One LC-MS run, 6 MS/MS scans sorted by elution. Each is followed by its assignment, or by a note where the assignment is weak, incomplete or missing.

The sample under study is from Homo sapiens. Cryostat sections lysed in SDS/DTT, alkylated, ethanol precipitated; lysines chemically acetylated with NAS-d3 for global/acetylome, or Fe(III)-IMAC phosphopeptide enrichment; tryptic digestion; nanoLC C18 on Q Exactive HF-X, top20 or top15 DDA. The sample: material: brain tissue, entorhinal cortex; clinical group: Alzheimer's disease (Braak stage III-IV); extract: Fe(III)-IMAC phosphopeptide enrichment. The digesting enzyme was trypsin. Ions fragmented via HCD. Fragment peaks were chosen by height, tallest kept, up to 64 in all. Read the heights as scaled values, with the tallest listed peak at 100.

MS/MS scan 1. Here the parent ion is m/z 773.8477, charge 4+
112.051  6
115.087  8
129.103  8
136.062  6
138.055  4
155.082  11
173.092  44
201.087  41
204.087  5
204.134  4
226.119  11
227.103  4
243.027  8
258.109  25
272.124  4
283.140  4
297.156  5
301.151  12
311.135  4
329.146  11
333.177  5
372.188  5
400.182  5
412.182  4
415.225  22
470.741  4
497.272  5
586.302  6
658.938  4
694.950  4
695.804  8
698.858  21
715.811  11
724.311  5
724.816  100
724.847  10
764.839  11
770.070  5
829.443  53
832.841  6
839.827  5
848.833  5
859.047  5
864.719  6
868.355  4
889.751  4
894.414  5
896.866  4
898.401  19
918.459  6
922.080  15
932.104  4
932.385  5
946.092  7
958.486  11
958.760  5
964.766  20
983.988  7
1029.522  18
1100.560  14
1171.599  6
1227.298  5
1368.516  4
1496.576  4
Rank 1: AEGAATEEEGT(+79.97)PKESEPQAAAEPAEAKEGK
Confidence: medium
Could also be: AEGAAT(+79.97)EEEGTPKESEPQAAAEPAEAKEGK (very low)
Positional isomers that this scan does not fully resolve.
Protein match: Brain acid soluble protein 1 (BASP1, P80723)
Assignments, taking the likeliest candidate: 129.10 [y1-H2O] | 173.09 [a2] | 201.09 [b2] | 204.13 [y2] | 226.12 [int PQ] | 227.10 [int EP] | 258.11 [b3] | 272.12 [int AAE] | 297.16 [int PQA] | 301.15 [a4] | 311.14 [b4-H2O] | 329.15 [b4] | 333.18 [y3] | 372.19 [a5] | 400.18 [b5] | 415.23 [y8^2] | 470.74 [y9-H2O^2] | 497.27 [int PAEAK] | 586.30 [y12^2] | 698.86 [y14^2] | 829.44 [y8] | 839.83 [b16-H2O^2] | 848.83 [b16^2] | 864.72 [y24^3] | 898.40 [y25^3] | 922.08 [y26^3] | 958.49 [y9] | 964.77 [y28^3] | 983.99 [y19^2] | 1029.52 [y10] | 1100.56 [y11] | 1171.60 [y12]

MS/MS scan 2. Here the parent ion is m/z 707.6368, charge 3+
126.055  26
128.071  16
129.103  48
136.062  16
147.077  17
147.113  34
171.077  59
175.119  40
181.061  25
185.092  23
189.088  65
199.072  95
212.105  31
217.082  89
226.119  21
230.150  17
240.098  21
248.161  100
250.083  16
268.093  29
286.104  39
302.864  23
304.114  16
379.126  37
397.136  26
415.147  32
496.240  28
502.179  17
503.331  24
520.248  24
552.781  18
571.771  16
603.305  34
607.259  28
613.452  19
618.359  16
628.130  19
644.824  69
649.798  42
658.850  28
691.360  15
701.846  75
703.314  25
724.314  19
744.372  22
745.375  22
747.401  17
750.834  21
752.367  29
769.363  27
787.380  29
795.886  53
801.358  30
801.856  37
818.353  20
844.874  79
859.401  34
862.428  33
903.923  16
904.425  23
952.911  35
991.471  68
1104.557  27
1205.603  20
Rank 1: ESSESTNT(+79.97)TIEDEDTKVR
Confidence: high
Calculated monoisotopic mass: 2119.8794 Da
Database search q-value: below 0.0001
Protein match: Calcium/calmodulin-dependent protein kinase type II subunit alpha (CAMK2A, Q9UQM7)
Assignments: 175.12 [y1] | 189.09 [a2] | 199.07 [b2-H2O] | 217.08 [b2] | 230.15 [int TK] | 286.10 [b3-H2O] | 304.11 [b3] | 415.15 [b4-H2O] | 496.24 [y8^2] | 502.18 [b5-H2O] | 503.33 [y4] | 552.78 [y9^2] | 603.31 [y10^2] | 618.36 [y5] | 644.82 [y11-H3PO4^2] | 701.85 [y12-H3PO4^2] | 747.40 [y6] | 750.83 [y12^2] | 752.37 [y13-H3PO4^2] | 795.89 [y14-H3PO4^2] | 801.36 [y13^2] | 801.86 [y13^2 13C] | 844.87 [y14^2] | 862.43 [y7] | 903.92 [y16-H3PO4^2] | 904.43 [y16-H3PO4^2 13C] | 952.91 [y16^2] | 991.47 [y8] | 1104.56 [y9] | 1205.60 [y10]

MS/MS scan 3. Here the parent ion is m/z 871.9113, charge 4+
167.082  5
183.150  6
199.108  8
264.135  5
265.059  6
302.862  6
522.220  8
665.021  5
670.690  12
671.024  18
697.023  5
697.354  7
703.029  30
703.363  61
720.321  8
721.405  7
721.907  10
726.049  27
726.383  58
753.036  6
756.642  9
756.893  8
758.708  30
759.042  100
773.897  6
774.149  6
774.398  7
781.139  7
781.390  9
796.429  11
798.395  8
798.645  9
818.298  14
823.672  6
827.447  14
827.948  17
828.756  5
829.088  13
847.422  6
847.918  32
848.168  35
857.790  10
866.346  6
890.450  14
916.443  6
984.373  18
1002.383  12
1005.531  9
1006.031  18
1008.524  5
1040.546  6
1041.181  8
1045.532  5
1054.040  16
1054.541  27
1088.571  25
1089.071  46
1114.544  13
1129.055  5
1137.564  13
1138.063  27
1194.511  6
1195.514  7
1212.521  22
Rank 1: TPS(+79.97)PPEEPSPLPSPTAS(+79.97)PNHTLAPASPAPARPR
Confidence: very low
Could also be: TPS(+79.97)PPEEPSPLPS(+79.97)PTASPNHTLAPASPAPARPR (very low)
Positional isomers that this scan does not fully resolve.
Assignments, taking the likeliest candidate: 199.11 [b2] | 697.02 [y20^3] | 697.35 [y20^3 13C] | 720.32 [b7-H3PO4] | 721.41 [y14^2] | 721.91 [y14^2 13C] | 818.30 [b7] | 847.42 [parent-H3PO4^4] | 984.37 [b9-H2O] | 1002.38 [b9] | 1114.54 [b11-H3PO4] | 1194.51 [b11-H2O] | 1195.51 [b11-H2O 13C] | 1212.52 [b11]

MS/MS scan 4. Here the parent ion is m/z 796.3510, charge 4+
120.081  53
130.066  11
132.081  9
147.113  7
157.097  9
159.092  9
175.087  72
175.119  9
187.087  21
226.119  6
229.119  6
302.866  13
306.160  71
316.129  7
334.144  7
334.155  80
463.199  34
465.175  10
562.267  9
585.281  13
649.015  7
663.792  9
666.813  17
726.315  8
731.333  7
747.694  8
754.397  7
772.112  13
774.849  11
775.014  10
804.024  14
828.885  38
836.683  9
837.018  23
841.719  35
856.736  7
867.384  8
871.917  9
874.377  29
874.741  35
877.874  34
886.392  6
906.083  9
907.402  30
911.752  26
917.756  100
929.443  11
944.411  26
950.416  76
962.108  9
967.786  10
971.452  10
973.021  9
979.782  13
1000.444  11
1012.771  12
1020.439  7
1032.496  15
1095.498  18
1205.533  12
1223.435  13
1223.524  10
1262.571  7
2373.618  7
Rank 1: FWEVISDEHGIDPT(+79.97)GSYHGDSDLQLER
Confidence: low
Could also be: FWEVISDEHGIDPTGS(+79.97)YHGDSDLQLER (low)
Positional isomers that this scan does not fully resolve.
Assignments, taking the likeliest candidate: 120.08 [imm F] | 159.09 [imm W] | 175.12 [y1] | 229.12 [int EV] | 306.16 [a2] | 316.13 [int WE] | 334.16 [b2] | 463.20 [b3] | 562.27 [b4] | 585.28 [y10^2] | 666.81 [y11^2] | 726.32 [y19^3] | 828.89 [y15-H3PO4^2] | 836.68 [y22^3] | 837.02 [y22^3 13C] | 874.38 [y23^3] | 877.87 [y15^2] | 886.39 [y16-H3PO4^2] | 907.40 [y24^3] | 950.42 [y25^3] | 971.45 [y18-H3PO4^2] | 1020.44 [y18^2] | 1032.50 [y9] | 1205.53 [y22-H3PO4^2]

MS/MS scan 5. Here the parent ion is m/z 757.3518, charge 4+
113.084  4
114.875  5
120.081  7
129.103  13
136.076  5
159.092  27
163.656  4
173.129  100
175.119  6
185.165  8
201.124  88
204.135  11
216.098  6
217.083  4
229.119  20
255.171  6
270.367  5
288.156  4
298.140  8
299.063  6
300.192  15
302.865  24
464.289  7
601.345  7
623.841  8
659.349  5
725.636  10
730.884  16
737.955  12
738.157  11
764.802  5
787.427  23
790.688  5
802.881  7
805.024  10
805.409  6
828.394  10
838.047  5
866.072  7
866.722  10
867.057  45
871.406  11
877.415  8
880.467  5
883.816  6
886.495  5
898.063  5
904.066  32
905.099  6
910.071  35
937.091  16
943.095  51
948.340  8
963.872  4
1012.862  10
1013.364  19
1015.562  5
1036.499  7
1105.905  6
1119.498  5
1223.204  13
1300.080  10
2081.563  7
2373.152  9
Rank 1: SLVESVSSS(+79.97)PNKESNEEEQVWHFLGK
Confidence: low
Could also be: SLVESVSSSPNKES(+79.97)NEEEQVWHFLGK (very low); SLVES(+79.97)VSSSPNKESNEEEQVWHFLGK (very low); SLVESVS(+79.97)SSPNKESNEEEQVWHFLGK (very low)
Positional isomers that this scan does not fully resolve.
Protein match: Inorganic pyrophosphatase 2, mitochondrial (PPA2, Q9H2U2)
Assignments, taking the likeliest candidate: 120.08 [imm F] | 129.10 [y1-H2O] | 159.09 [imm W] | 173.13 [a2] | 201.12 [b2] | 204.14 [y2] | 300.19 [b3] | 464.29 [y4] | 601.35 [y5] | 787.43 [y6] | 866.72 [y22^3] | 886.50 [y7] | 904.07 [b23^3] | 1119.50 [y18^2]

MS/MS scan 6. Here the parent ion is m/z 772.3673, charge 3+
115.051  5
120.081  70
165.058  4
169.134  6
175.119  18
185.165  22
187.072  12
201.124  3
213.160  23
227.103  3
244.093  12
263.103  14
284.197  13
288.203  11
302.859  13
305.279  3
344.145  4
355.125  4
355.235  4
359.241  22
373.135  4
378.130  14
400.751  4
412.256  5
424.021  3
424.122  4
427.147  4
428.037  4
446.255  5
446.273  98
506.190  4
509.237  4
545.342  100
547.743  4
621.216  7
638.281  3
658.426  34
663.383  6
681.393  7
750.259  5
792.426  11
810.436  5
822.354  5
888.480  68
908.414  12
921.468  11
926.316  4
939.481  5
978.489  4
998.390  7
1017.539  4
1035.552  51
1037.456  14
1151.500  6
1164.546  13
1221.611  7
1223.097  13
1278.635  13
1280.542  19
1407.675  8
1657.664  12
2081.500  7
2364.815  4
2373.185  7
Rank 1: VLAAGSS(+79.97)LEEGGEFDDLVSALR
Confidence: medium
Could also be: VLAAGS(+79.97)SLEEGGEFDDLVSALR (very low)
Positional isomers that this scan does not fully resolve.
Protein match: Disheveled-associated activator of morphogenesis 2 (DAAM2, Q86T65)
Assignments, taking the likeliest candidate: 115.05 [int GG] | 120.08 [imm F] | 175.12 [y1] | 185.17 [a2] | 187.07 [int EG] | 213.16 [b2] | 244.09 [int EGG] | 263.10 [int FD] | 284.20 [b3] | 288.20 [y2] | 344.15 [int DDL] | 355.24 [b4] | 359.24 [y3] | 373.14 [int EEGG] | 378.13 [int FDD] | 412.26 [b5] | 446.27 [y4] | 545.34 [y5] | 658.43 [y6] | 681.39 [b8-H3PO4] | 810.44 [b9-H3PO4] | 888.48 [y8] | 908.41 [b9] | 939.48 [b10-H3PO4] | 1017.54 [y9-H2O] | 1035.55 [y9] | 1037.46 [b10] | 1151.50 [b12] | 1221.61 [y11] | 1278.64 [y12] | 1280.54 [b13] | 1407.68 [y13] | 1657.66 [b16]